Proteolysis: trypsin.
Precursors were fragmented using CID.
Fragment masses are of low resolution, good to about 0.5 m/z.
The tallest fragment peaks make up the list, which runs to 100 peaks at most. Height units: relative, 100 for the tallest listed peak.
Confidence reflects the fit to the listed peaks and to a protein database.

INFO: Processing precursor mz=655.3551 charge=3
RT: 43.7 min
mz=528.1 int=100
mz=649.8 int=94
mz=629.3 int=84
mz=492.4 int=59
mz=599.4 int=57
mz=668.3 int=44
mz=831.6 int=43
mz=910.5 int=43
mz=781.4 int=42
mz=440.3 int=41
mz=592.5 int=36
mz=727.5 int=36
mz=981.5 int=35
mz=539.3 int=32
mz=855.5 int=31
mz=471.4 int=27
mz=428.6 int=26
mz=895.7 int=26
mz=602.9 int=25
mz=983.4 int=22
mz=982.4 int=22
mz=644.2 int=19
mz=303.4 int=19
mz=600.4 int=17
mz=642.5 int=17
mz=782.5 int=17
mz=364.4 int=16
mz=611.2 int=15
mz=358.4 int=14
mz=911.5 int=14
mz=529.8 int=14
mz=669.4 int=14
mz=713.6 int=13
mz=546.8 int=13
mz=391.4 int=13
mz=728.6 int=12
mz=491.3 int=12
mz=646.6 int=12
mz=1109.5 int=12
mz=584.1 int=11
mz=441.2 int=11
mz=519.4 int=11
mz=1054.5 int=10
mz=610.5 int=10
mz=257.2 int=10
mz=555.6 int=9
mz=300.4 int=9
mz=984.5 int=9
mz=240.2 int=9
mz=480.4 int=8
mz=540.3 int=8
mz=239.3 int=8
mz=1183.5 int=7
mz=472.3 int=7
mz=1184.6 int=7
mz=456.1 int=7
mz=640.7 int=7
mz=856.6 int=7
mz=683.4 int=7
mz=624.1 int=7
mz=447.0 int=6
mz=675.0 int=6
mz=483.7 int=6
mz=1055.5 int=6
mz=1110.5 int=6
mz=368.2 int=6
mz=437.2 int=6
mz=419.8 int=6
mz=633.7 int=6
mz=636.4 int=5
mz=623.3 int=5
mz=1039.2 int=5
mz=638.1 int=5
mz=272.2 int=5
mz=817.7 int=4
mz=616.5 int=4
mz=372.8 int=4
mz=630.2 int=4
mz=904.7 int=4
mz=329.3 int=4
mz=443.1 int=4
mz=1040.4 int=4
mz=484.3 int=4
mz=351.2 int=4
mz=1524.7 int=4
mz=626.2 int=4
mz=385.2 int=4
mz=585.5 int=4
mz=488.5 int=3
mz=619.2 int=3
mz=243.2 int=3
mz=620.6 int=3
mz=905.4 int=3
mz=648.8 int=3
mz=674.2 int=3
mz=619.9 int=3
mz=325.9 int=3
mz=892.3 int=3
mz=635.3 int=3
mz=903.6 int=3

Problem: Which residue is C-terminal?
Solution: Residue: arginine (R).

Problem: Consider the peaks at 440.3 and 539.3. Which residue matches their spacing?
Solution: The peaks are 99.0 apart, matching valine (V) with residue mass 99.1.

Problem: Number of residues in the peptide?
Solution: The peptide is 14 residues long.

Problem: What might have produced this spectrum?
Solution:
1. (tmt)-QLQQQQAELEVHQR - almost certain, 99%

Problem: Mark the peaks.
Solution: 300.4 -> b3++, 358.4 -> b1, 364.4 -> b4++, 391.4 -> y6++, 440.3 -> y3, 441.2 -> y3 isotope, 471.4 -> b2, 472.3 -> b2 isotope, 491.3 -> y8++, 492.4 -> b6++, 528.1 -> b7++, 539.3 -> y4, 540.3 -> y4 isotope, 555.6 -> y9++, 592.5 -> b8++, 599.4 -> b3, 600.4 -> b3 isotope, 610.5 -> y10-H2O++, 619.2 -> y10++, 668.3 -> y5, 669.4 -> y5 isotope, 683.4 -> y11++, 713.6 -> b10++, 727.5 -> b4, 728.6 -> b4 isotope, 781.4 -> y6, 782.5 -> y6 isotope, 831.6 -> b12++, 855.5 -> b5, 856.6 -> b5 isotope, 895.7 -> b13++, 910.5 -> y7, 911.5 -> y7 isotope, 981.5 -> y8, 982.4 -> y8 isotope, 983.4 -> b6, 984.5 -> b6 isotope, 1054.5 -> b7, 1055.5 -> b7 isotope, 1109.5 -> y9, 1110.5 -> y9 isotope, 1183.5 -> b8, 1524.7 -> b11

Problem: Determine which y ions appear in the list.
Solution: y3, y4, y5, y6, y7, y8, y9, y10 and y11.

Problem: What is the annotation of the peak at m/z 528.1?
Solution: m/z 528.1 represents b7++, namely the first 7 residues (QLQQQQA), charge 2+.

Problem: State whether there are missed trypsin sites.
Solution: Count: 0.

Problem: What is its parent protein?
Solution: Aryl hydrocarbon receptor nuclear translocator 2 (Arnt2, Q61324), residues 440 to 453.